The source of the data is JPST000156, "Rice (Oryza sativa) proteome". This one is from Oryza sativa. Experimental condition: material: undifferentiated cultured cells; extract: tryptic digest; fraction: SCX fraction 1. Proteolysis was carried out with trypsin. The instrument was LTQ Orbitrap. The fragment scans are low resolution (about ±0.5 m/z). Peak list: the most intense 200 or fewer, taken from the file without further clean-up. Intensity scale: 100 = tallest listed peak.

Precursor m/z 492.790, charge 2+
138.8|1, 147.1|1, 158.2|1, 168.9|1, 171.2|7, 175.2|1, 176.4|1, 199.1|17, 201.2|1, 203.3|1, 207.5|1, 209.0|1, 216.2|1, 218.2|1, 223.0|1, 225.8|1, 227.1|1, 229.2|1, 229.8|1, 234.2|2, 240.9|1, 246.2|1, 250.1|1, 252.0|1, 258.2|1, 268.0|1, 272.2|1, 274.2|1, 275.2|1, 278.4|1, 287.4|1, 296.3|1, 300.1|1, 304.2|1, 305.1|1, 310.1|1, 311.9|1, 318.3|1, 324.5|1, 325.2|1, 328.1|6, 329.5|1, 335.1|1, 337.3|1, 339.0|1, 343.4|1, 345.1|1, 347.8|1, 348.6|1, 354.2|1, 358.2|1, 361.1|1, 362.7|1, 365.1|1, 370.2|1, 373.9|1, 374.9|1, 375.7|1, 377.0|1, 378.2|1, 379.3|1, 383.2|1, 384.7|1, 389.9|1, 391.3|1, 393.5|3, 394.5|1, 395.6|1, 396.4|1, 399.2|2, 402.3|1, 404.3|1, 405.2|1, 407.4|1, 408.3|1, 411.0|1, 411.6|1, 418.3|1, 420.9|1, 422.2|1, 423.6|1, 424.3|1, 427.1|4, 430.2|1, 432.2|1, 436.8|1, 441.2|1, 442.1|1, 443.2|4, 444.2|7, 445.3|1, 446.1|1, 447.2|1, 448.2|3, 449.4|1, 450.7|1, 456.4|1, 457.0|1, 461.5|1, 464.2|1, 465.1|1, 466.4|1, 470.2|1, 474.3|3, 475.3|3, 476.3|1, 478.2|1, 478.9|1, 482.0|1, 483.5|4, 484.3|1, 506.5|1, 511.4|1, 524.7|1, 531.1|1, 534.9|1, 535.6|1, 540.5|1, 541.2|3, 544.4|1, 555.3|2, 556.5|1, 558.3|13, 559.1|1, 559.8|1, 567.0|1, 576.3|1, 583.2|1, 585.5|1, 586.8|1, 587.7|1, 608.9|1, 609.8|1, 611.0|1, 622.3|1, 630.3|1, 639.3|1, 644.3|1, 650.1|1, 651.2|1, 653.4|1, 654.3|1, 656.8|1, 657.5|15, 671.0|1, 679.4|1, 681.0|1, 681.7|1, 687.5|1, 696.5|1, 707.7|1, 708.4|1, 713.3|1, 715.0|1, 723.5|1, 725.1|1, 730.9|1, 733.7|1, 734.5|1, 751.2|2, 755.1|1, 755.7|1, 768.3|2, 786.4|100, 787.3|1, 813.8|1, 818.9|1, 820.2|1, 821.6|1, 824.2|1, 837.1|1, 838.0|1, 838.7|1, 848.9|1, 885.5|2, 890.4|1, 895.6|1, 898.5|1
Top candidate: VVEVNPLSK - high, 99%
Molecular formula: C44H77N11O14
Matched intensity: 68%
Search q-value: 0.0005
Protein: Prostaglandin E synthase 2 (Os04g0244400, B9FE29)
Taxon: Oryza sativa
Neutral mass: 983.565 Da
Residues whose order the peaks leave open: P6-L7, S8-K9
Fragment assignments: y2 at 234.2; y4 at 444.2; y5 at 558.3; y6 at 657.5; y7 at 786.4; y7++ at 393.5; y8 at 885.5; y8++ at 443.2; b2 at 199.1; b3 at 328.1; a2 at 171.2; y4 13C at 445.3; y7 13C at 787.3